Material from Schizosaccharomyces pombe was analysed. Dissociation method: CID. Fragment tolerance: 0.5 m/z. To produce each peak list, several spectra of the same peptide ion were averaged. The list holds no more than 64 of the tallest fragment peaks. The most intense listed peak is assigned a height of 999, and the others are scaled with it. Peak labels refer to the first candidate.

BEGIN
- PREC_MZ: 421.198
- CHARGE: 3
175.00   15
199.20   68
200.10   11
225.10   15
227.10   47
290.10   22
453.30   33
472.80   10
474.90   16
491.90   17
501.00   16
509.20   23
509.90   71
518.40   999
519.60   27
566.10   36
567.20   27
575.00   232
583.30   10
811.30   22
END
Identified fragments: 290.10 [y2 +DR]; 453.30 [y3 +Y]; 811.30 [y6 +DEN]; 518.40 [y8++ +SH]; 575.00 [y9++ +I]; 227.10 [b2 +II]; 509.20 [y8-H2O++]; 199.20 [a2]
Candidate: IISHDENYDR
Confidence: secure
Modified residues: none | Elemental formula: C53H80N16O20 | Theoretical neutral mass: 1260.5735 Da | Explained intensity: 84% | Bonds covered: 5 of 9 | From protein: UDP-glucose:glycoprotein glucosyltransferase (gpt1, Q09140) | Residues the ladder does not order: S3-H4, D5-N7, D9-R10